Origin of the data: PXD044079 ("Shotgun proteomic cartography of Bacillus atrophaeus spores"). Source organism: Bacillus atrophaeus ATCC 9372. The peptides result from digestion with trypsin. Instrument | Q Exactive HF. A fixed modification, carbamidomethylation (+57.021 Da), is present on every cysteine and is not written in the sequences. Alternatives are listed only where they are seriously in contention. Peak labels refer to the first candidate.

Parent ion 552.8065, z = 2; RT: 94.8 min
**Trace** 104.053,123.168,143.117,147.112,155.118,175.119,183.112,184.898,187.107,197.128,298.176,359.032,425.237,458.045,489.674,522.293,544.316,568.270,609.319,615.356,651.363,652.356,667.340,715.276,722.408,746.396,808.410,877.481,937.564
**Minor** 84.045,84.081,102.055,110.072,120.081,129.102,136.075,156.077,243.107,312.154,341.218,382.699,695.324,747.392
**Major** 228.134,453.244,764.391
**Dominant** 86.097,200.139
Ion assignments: 156.077: y1 +H, 243.107: y2 +S, 453.244: y4 +PI, 568.270: y5 +D, 667.340: y6 +V, 764.391: y7 +P, 382.699: y7++, 877.481: y8 +L, 228.134: b2 +NI, 341.218: b3 +L, 652.356: b6 +PVD, 200.139: a2, 197.128: PV internal, 298.176: PIS internal, 312.154: PVD internal, 425.237: LPVD internal, 522.293: PVDPI internal, 609.319: PVDPIS internal, 86.097: imm(L/I), 110.072: imm(H)
Best hit: NILPVDPISH - secure
Molecular formula: C50H81N13O15 | Calculated monoisotopic mass: 1103.5975 Da | Share of listed intensity explained: 68% | Cleavages seen: 7 of 9 | Residues whose order the peaks leave open: N1-I2, P7-I8
Probably mixed in: LHGGAMGALVMAAQAVR [z=3] - 175.119: y1, 544.316: y5, 615.356: y6, 695.324: b8, 746.396: y7, 808.410: b9